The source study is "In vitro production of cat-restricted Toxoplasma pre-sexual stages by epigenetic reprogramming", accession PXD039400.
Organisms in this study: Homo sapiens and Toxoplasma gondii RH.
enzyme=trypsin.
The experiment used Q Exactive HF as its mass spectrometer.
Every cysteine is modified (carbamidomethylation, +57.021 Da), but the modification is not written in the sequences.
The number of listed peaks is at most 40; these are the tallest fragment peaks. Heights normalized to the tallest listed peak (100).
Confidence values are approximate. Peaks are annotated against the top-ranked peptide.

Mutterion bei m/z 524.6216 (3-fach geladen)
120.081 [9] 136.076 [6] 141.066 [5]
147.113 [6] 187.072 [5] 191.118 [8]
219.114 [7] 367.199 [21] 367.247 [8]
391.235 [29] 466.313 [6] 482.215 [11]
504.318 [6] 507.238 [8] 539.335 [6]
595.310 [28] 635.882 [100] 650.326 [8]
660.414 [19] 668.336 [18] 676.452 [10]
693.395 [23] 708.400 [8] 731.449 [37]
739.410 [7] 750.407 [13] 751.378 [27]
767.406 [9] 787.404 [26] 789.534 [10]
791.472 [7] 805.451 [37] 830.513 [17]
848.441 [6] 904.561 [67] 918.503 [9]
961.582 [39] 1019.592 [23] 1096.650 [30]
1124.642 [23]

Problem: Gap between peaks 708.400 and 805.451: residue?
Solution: It works out to 97.051, which fits proline (P) (residue mass 97.053).

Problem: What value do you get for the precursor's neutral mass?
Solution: Subtract 1.00728 from the m/z and multiply the result by 3: 1570.843 Da.

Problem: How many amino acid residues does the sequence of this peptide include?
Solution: Length: 14 residues.

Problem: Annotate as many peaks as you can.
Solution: 147.113 = y1 +K, 367.199 = y3 +GY, 595.310 = y5 +LD, 708.400 = y6 +I, 805.451 = y7 +P, 635.882 = y11++, 693.395 = y12++ +D, 187.072 = b2 +AD, 668.336 = b6, 767.406 = b7 +V, 650.326 = b6-H2O, 739.410 = a7, 367.247 = int PLR, 466.313 = int PLRV, 676.452 = int PLRVPI, 136.076 = imm. Y

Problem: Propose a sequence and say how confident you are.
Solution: ADDPLRVPILDGYK - 0.99

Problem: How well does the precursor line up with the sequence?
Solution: Expected m/z 524.6191; deviation +4.7 ppm.

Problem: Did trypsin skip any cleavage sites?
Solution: Yes; the enzyme missed 1, after R6.

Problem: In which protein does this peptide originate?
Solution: G1 to S phase transition protein, putative (BN1205_011620, B9QIG0, Toxoplasma gondii), residues 384 to 397.